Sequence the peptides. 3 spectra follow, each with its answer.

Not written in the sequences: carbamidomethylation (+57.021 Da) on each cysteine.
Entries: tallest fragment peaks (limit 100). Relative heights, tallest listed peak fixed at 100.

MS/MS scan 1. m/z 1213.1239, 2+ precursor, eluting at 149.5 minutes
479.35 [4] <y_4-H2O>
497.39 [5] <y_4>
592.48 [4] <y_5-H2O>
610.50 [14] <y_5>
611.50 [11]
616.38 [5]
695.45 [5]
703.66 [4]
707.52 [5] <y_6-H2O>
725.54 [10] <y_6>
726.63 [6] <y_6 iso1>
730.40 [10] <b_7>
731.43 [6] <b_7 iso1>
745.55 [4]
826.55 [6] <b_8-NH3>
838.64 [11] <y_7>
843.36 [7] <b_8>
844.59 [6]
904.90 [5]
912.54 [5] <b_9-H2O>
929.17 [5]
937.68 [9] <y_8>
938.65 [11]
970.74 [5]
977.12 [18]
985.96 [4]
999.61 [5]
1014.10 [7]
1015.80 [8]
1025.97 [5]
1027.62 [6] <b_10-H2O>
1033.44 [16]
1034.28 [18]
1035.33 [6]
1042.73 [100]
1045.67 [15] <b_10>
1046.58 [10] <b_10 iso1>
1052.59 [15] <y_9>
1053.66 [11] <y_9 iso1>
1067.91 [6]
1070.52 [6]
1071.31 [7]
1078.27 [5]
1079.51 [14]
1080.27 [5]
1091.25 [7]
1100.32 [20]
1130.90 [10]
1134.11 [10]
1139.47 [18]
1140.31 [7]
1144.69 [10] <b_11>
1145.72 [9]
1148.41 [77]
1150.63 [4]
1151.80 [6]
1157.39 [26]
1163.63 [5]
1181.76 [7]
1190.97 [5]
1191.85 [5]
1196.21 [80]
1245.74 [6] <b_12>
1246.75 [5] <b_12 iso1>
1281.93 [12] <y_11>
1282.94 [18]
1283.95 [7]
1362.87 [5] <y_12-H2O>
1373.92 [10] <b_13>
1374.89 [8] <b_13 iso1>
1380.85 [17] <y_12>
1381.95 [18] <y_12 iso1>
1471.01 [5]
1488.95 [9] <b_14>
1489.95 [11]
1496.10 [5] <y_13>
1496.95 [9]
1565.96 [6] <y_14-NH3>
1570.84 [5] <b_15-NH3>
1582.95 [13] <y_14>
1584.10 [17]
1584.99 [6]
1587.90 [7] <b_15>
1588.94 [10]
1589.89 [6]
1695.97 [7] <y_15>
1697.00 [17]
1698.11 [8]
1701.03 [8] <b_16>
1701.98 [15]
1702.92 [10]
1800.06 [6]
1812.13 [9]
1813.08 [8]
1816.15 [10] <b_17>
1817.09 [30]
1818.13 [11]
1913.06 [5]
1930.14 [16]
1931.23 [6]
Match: NIDGSKDISDVTKDVIDILDHL
Probability: 0.99
Other candidates: none found
Mods: none
Calculated mass: 2424.2384 Da
Precursor mass error: -2.1 ppm
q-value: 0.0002
Protein's organism: Staphylococcus aureus
Measured neutral mass: 2424.233 Da

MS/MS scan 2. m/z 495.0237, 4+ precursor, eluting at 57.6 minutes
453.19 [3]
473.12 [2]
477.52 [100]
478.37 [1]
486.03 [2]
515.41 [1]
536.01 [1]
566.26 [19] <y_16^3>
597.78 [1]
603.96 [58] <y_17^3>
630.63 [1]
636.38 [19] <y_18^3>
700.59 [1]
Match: APIGRPSPMSPWGKPTLGK
Probability: 0.90
Other candidates: none found
Mods: none
Calculated mass: 1976.0666 Da
Precursor mass error: -0.5 ppm
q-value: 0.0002
Protein's organism: Staphylococcus aureus
Measured neutral mass: 1976.066 Da

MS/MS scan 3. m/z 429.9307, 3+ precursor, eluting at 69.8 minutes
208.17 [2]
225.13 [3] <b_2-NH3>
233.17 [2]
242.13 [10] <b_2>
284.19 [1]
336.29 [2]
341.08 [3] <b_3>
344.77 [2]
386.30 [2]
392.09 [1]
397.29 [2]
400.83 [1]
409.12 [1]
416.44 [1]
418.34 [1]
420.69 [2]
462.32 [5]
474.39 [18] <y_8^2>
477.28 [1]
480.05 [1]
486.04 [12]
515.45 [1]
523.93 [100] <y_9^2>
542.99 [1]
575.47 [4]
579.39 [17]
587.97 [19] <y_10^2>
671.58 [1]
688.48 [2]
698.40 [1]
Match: IQVFEGVVIKR
Probability: 0.99
Other candidates: none found
Mods: none
Calculated mass: 1286.7711 Da
Precursor mass error: -0.6 ppm
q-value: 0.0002
Protein's organism: Staphylococcus aureus
Measured neutral mass: 1286.770 Da

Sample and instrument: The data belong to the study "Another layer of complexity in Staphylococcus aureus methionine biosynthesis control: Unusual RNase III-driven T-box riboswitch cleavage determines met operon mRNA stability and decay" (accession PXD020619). The sample derives from Staphylococcus aureus subsp. aureus str. Newman. The proteins were cleaved with trypsin. Fragmentation = CID. The fragment scans are low resolution (about ±0.5 m/z).